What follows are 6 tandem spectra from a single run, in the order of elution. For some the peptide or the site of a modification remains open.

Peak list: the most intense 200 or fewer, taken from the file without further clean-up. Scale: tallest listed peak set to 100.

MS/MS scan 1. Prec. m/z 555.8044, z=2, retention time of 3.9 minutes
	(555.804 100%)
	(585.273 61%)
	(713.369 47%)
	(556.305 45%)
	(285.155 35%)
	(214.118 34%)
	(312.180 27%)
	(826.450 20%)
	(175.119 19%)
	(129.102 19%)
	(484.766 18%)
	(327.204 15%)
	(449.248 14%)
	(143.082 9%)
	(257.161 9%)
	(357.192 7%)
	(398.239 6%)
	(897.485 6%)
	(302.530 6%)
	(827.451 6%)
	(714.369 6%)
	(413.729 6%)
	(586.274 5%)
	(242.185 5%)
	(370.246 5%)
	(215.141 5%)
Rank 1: no reliable match

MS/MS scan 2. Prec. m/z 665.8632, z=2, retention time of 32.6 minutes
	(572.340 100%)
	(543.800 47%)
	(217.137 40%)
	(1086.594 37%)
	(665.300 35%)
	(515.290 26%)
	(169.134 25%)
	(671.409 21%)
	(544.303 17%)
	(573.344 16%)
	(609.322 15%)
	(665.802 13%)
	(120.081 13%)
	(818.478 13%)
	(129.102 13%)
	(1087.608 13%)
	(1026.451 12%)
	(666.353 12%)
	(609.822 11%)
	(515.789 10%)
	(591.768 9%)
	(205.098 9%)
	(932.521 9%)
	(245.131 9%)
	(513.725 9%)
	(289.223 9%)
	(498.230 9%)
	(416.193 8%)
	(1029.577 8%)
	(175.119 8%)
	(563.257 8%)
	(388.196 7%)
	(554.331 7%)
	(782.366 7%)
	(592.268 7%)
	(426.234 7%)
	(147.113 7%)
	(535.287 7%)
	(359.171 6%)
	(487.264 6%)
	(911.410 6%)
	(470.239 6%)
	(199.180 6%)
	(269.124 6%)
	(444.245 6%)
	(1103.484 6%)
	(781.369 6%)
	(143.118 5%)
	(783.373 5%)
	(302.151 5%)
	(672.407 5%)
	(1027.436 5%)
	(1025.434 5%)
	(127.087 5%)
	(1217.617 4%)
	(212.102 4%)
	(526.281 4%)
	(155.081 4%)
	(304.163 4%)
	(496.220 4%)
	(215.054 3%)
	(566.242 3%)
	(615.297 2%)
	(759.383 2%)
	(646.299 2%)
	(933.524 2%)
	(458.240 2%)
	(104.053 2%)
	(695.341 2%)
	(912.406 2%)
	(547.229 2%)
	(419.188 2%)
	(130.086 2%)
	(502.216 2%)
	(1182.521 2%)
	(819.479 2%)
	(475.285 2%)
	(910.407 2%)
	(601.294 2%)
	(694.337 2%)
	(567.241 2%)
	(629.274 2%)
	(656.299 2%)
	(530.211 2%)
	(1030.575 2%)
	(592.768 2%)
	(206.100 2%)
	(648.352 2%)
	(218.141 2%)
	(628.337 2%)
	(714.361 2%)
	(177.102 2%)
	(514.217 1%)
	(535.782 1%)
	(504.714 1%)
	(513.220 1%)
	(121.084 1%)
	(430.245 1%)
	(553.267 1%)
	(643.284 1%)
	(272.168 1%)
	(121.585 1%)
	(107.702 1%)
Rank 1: IMGPNFVPGEK(me)K 85%
Intensity explained: 62%
Bond coverage: 10 of 11
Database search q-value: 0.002
Labelled peaks: 104.053 imm M, 120.081 imm F, 121.084 imm F iso1, 127.087 internal-GP-CO, 129.102 y1-H2O, 130.086 y1-NH3, 147.113 y1, 155.081 internal-GP, 212.102 internal-PN, 217.137 a2, 218.141 a2 iso1, 245.131 b2, 269.124 internal-GPN, 289.223 y2, 302.151 b3, 359.171 internal-PNF, 416.193 internal-GPNF, 426.234 internal-PGEK(me), 458.240 internal-PNFV, 475.285 y4, 496.220 b5-NH3, 515.290 y9++, 515.789 y9++ iso1, 535.287 y10-NH3++, 543.800 y10++, 544.303 y10++ iso1, 554.331 y5-H2O, 572.340 y5, 573.344 y5 iso1, 609.322 y11++, 609.822 y11++ iso1, 643.284 b6-NH3, 671.409 y6, 672.407 y6 iso1, 759.383 b7, 818.478 y7, 819.479 y7 iso1, 932.521 y8, 933.524 y8 iso1, 1029.577 y9, 1030.575 y9 iso1, 1086.594 y10

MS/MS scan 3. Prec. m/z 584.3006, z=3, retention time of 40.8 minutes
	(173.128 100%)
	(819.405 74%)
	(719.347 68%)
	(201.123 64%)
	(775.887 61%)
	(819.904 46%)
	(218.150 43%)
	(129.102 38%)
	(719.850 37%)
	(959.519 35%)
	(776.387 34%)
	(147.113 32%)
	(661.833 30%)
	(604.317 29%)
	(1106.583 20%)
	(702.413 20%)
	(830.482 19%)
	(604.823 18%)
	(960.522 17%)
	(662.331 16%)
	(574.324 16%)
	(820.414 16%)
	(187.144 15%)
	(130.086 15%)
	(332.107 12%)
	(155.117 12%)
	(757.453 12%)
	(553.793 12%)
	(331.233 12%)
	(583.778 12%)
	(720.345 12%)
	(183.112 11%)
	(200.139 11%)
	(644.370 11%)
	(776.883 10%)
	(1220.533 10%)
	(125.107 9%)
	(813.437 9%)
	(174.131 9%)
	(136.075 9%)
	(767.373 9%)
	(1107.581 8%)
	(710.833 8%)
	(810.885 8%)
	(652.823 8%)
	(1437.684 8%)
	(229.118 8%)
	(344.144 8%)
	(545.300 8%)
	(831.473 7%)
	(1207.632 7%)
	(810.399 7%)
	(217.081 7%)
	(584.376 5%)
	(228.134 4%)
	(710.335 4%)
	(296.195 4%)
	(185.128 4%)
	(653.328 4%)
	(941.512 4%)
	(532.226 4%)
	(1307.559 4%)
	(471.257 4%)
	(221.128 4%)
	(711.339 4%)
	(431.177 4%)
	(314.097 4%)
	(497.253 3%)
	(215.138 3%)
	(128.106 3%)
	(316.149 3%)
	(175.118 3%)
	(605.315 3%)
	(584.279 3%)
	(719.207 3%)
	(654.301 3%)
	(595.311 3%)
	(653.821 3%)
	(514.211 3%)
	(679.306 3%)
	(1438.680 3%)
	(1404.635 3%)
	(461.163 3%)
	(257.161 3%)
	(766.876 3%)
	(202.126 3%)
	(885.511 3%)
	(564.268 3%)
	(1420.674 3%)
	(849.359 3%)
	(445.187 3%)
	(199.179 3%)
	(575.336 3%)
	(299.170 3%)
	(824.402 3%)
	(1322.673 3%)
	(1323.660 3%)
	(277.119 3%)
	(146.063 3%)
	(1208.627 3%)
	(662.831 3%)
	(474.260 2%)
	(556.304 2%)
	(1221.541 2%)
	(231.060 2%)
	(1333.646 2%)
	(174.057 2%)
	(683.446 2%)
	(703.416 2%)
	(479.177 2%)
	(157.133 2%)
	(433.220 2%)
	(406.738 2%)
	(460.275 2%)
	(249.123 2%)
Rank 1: no reliable match

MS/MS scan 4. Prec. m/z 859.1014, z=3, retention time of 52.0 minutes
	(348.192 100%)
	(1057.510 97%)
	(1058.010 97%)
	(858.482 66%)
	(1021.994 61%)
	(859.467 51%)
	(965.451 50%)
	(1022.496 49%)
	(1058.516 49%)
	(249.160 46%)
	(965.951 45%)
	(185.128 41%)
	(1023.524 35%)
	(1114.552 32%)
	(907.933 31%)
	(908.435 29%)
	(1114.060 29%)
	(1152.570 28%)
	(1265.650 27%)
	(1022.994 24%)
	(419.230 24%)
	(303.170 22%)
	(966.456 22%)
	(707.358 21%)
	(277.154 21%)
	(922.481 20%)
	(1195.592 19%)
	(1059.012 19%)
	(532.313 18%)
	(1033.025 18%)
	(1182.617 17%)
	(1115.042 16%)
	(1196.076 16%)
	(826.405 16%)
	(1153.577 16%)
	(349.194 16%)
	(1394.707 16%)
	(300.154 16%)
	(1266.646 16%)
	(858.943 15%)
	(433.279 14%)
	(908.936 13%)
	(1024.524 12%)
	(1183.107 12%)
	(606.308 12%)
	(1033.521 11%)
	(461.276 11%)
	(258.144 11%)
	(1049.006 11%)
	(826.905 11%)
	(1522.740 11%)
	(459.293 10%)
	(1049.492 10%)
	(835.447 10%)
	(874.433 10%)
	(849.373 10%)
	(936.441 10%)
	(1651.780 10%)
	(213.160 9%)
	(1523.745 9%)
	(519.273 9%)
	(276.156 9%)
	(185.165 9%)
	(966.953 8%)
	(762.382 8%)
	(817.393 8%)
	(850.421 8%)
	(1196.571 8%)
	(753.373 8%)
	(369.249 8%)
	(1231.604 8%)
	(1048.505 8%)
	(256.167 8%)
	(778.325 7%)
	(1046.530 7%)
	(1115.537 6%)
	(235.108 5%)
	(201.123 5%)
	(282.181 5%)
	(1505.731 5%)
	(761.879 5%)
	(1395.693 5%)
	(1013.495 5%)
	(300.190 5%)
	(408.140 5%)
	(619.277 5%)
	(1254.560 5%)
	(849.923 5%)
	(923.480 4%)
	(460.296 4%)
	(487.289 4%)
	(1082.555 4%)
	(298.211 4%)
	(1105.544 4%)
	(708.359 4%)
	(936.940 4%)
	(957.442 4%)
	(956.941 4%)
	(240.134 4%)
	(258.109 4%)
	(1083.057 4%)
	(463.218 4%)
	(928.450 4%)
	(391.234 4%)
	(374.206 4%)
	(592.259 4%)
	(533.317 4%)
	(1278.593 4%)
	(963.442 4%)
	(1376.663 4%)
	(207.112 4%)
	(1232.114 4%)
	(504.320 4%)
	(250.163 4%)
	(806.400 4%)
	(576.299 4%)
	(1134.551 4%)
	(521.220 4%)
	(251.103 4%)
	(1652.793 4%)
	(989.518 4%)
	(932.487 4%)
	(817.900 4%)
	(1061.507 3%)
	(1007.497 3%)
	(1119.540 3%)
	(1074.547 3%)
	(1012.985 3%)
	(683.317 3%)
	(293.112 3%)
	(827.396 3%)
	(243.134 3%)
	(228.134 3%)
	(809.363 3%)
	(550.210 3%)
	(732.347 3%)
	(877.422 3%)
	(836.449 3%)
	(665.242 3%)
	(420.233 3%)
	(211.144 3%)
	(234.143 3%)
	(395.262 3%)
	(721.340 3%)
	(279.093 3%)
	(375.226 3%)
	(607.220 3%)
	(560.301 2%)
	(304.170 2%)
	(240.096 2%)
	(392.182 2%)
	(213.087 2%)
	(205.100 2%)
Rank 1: LAYIALDYEQELETAKSSSSVEK via the M+1 peak 99%
Intensity explained: 68%
Bond coverage: 16 of 22
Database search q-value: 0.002
Labelled peaks: 185.128 b2, 207.112 internal-AY-CO, 235.108 internal-AY, 240.096 internal-EQ-H2O, 243.134 internal-EL, 249.160 internal-YI-CO, 250.163 internal-YI-CO iso1, 258.109 internal-EQ, 258.144 y2-H2O, 276.156 y2, 277.154 internal-YI, 293.112 internal-YE, 298.211 internal-IAL, 300.154 internal-ALD, 348.192 b3, 349.194 b3 iso1, 374.206 internal-AKSS, 375.226 y3, 392.182 internal-LDY, 408.140 internal-DYE, 419.230 internal-AYIA, 420.233 internal-AYIA iso1, 433.279 a4, 461.276 b4, 463.218 internal-ALDY, 504.320 a5, 521.220 internal-LDYE, 532.313 b5, 533.317 b5 iso1, 550.210 internal-YEQE, 753.373 y14-NH3++, 761.879 y14++, 762.382 y14++ iso1, 817.393 y15-H2O++, 817.900 y15-H2O++ iso1, 826.405 y15++, 826.905 y15++ iso1, 907.933 y16++, 908.435 y16++ iso1, 908.936 y16++ iso2, 922.481 y9, 923.480 y9 iso1, 956.941 y17-NH3++, 957.442 y17-NH3++ iso1, 965.451 y17++, 965.951 y17++ iso1, 966.456 y17++ iso2, 966.953 y17++ iso3, 1012.985 y18-H2O++, 1013.495 b18++, 1021.994 y18++, 1022.496 y18++ iso1, 1022.994 y18++ iso2, 1023.524 y10, 1024.524 y10 iso1, 1048.505 b19-NH3++, 1049.006 b19-NH3++ iso1, 1057.510 y19++, 1058.010 y19++ iso1, 1058.516 y19++ iso2, 1059.012 y19++ iso3, 1105.544 y20-NH3++, 1114.060 y20++, 1134.551 y11-H2O, 1152.570 y11, 1153.577 y11 iso1, 1195.592 y21++, 1265.650 y12, 1266.646 y12 iso1, 1376.663 y13-H2O, 1394.707 y13, 1505.731 y14-NH3, 1522.740 y14, 1523.745 y14 iso1, 1651.780 y15, 1652.793 y15 iso1

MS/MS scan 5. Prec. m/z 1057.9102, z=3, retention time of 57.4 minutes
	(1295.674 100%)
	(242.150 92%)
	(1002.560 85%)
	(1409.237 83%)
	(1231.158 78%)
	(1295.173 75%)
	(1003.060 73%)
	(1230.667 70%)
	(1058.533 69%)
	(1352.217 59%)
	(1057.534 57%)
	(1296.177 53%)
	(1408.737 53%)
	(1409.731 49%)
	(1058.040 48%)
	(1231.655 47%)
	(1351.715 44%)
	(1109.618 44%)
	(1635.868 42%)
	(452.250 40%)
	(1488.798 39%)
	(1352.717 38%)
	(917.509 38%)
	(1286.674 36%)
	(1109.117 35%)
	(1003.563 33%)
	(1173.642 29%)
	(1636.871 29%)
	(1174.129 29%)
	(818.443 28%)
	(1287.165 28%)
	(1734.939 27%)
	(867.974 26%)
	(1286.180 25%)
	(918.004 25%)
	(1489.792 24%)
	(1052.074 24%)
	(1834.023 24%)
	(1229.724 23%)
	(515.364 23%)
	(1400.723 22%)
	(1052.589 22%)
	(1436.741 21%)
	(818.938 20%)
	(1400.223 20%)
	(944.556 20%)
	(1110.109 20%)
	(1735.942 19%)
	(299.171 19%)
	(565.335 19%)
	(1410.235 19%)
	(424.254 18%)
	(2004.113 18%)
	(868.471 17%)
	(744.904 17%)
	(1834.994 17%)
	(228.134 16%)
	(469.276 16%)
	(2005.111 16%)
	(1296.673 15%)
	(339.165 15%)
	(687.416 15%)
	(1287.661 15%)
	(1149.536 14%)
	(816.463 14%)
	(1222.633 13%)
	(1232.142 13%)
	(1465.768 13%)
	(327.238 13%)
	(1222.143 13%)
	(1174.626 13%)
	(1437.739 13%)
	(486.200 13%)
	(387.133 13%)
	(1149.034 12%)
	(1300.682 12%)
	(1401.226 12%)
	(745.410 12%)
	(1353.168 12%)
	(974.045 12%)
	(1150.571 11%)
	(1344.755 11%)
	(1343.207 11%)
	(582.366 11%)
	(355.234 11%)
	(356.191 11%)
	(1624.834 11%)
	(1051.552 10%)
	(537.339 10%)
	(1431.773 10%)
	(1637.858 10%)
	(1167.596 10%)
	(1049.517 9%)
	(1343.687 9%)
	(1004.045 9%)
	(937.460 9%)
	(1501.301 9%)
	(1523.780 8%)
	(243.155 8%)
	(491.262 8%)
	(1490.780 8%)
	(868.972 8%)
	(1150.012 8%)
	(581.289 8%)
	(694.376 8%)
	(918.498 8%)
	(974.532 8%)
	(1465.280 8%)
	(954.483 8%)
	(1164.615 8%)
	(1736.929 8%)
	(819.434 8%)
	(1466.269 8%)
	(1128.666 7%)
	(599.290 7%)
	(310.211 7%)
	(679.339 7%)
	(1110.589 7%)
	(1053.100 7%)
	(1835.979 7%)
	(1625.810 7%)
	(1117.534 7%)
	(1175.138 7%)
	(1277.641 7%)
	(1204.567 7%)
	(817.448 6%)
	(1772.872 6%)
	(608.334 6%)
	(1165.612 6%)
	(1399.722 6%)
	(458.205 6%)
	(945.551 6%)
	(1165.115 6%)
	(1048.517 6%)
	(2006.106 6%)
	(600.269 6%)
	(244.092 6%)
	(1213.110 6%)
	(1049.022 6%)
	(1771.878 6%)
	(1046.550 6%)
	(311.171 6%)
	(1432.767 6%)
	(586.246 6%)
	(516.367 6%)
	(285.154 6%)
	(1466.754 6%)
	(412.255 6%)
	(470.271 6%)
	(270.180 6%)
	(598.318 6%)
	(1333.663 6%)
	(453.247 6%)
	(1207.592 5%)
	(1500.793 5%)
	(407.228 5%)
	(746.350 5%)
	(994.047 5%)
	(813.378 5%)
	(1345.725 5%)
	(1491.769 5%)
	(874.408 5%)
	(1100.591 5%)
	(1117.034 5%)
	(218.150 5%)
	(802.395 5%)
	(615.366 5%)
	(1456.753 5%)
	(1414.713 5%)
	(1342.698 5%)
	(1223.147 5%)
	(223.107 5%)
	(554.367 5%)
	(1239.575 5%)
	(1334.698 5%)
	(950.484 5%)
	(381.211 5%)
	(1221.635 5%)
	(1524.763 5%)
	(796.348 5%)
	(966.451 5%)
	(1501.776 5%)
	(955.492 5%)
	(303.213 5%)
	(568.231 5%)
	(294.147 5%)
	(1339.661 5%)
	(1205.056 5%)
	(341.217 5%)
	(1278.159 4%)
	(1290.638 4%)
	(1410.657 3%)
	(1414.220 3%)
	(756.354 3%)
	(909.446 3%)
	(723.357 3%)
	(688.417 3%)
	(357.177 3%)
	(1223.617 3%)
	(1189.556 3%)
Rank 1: GIALNLENENVGIVVFGSDTAIKEGDLVKR via the M+1 peak 99%
Intensity explained: 72%
Bond coverage: 24 of 29
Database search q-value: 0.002
Labelled peaks: 228.134 internal-LN, 242.150 b3, 243.155 b3 iso1, 244.092 internal-EN, 270.180 internal-VGI, 299.171 internal-ALN, 303.213 y2, 327.238 a4, 339.165 internal-NLE-H2O, 341.217 internal-LNL, 355.234 b4, 357.177 internal-NLE, 412.255 internal-IALN, 452.250 b5-NH3, 469.276 b5, 515.364 y4, 516.367 y4 iso1, 554.367 a6, 565.335 b6-NH3, 582.366 b6, 615.366 y11++, 687.416 y6, 688.417 y6 iso1, 694.376 b7-NH3, 744.904 y14++, 745.410 y14++ iso1, 816.463 y7, 818.443 y15++, 818.938 y15++ iso1, 819.434 y15++ iso2, 867.974 y16++, 868.471 y16++ iso1, 868.972 y16++ iso2, 917.509 y17++, 918.004 y17++ iso1, 937.460 b9-NH3, 944.556 y8, 954.483 b9, 955.492 b9 iso1, 974.045 y18++, 994.047 y19-NH3++, 1002.560 y19++, 1003.060 y19++ iso1, 1003.563 y19++ iso2, 1051.552 p-H2O+++, 1052.074 y20++, 1100.591 y21-NH3++, 1109.117 y21++, 1109.618 y21++ iso1, 1128.666 y10, 1150.571 b11-NH3, 1164.615 y22-H2O++, 1165.115 y22-H2O++ iso1, 1165.612 y22-H2O++ iso2, 1167.596 b11, 1173.642 y22++, 1207.592 b12-NH3, 1221.635 y23-H2O++, 1222.143 y23-NH3++, 1229.724 y11, 1230.667 y23++, 1231.158 y23++ iso1, 1231.655 y23++ iso2, 1286.180 y24-H2O++, 1286.674 y24-H2O++ iso1, 1287.165 y24-H2O++ iso2, 1287.661 y24-H2O++ iso3, 1295.173 y24++, 1295.674 y24++ iso1, 1296.177 y24++ iso2, 1296.673 y24++ iso3, 1342.698 y25-H2O++, 1343.207 y25-NH3++, 1344.755 y12, 1351.715 y25++, 1352.217 y25++ iso1, 1352.717 y25++ iso2, 1399.722 y26-H2O++, 1400.223 y26-NH3++, 1400.723 y26-NH3++ iso1, 1401.226 y26-NH3++ iso2, 1408.737 y26++, 1409.237 y26++ iso1, 1409.731 y26++ iso2, 1410.235 y26++ iso3, 1431.773 y13, 1432.767 y13 iso1, 1456.753 y27-NH3++, 1465.280 y27++, 1488.798 y14, 1489.792 y14 iso1, 1500.793 y28++, 1501.301 y28++ iso1, 1635.868 y15, 1636.871 y15 iso1, 1734.939 y16, 1735.942 y16 iso1, 1834.023 y17, 2004.113 y19, 2005.111 y19 iso1, 2006.106 y19 iso2

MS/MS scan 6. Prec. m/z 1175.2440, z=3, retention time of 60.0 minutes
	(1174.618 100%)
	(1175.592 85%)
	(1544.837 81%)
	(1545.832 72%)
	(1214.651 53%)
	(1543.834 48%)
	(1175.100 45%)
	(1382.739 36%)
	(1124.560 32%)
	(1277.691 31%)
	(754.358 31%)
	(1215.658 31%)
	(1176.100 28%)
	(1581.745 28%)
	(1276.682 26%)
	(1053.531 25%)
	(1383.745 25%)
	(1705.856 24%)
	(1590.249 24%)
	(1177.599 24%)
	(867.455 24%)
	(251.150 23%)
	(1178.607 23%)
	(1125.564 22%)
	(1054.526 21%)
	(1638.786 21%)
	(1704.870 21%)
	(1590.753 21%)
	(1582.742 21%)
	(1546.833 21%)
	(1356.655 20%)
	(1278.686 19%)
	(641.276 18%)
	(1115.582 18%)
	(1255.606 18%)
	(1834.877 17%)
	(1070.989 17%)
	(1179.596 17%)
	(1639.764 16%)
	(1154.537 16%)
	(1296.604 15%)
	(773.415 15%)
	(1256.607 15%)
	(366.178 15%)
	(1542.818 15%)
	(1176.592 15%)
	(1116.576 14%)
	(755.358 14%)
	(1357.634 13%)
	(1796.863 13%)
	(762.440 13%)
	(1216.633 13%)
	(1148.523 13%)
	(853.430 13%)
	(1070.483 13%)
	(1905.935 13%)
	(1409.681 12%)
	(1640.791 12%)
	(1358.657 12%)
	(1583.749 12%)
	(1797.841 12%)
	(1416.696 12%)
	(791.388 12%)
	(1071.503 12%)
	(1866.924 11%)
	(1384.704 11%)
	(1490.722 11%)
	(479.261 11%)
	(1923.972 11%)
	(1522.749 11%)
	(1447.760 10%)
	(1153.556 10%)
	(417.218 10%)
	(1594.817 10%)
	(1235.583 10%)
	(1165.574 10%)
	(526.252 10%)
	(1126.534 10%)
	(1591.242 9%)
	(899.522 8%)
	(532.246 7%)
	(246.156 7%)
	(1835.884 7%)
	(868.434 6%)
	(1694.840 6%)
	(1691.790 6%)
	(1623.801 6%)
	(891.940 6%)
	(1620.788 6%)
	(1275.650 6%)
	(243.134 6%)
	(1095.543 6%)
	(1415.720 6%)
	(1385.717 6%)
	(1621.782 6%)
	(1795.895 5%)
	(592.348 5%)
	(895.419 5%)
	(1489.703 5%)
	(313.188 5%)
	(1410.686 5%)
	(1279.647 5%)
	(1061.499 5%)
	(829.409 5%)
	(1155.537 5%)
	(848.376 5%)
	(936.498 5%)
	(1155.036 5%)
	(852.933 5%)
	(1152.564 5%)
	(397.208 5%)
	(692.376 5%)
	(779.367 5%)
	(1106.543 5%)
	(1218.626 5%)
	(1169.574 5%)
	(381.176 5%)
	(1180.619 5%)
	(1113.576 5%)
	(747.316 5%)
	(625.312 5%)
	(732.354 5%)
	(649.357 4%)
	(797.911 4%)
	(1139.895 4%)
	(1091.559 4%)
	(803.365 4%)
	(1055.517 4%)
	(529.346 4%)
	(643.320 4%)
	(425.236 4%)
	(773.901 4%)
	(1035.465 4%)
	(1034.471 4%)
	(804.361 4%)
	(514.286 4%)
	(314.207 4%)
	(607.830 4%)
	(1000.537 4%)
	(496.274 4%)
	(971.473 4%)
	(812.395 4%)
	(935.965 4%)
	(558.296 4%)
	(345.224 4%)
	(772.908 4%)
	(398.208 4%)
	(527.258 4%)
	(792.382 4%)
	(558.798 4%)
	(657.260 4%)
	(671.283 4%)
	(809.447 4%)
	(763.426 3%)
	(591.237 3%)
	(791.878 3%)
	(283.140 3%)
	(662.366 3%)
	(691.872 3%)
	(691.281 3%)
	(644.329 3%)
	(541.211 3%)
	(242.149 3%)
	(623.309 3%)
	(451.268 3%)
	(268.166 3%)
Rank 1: IHDLIGIHTDVPAPDMGTGPQTMAWILDEYSK via the M+2 peak 99%
Intensity explained: 37%
Bond coverage: 25 of 31
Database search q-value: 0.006
Labelled peaks: 251.150 b2, 268.166 internal-VPA, 283.140 internal-GPQ, 366.178 b3, 381.176 internal-PAPD, 397.208 y3, 451.268 a4, 479.261 b4, 526.252 y4, 527.258 y4 iso1, 558.296 b10++, 558.798 b10++ iso1, 592.348 b5, 607.830 b11++, 641.276 y5, 649.357 b6, 691.872 b13++, 692.376 b13++ iso1, 754.358 y6, 755.358 y6 iso1, 762.440 b7, 791.388 y13++, 797.911 b15++, 867.455 y7, 891.940 b17++, 899.522 b8, 1000.537 b9, 1053.531 y8, 1054.526 y8 iso1, 1061.499 y19-H2O++, 1070.483 y19++, 1070.989 y19++ iso1, 1106.543 y9-H2O, 1115.582 b10, 1116.576 b10 iso1, 1124.560 y9, 1125.564 y9 iso1, 1154.537 y21++, 1155.036 y21++ iso1, 1155.537 y21++ iso2, 1214.651 b11, 1215.658 b11 iso1, 1255.606 y10, 1256.607 y10 iso1, 1356.655 y11, 1382.739 b13, 1383.745 b13 iso1, 1384.704 b26++, 1489.703 b28-H2O++, 1581.745 y13, 1582.742 y13 iso1, 1583.749 y13 iso2, 1594.817 b15, 1620.788 y14-H2O, 1621.782 y14-H2O iso1, 1638.786 y14, 1796.863 y16

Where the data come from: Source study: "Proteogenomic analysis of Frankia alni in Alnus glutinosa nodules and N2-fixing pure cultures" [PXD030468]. Experimental condition: organism: Frankia alni; strain: ACN14a. The proteins were cleaved with trypsin. What were the spectra measured on? Q Exactive HF.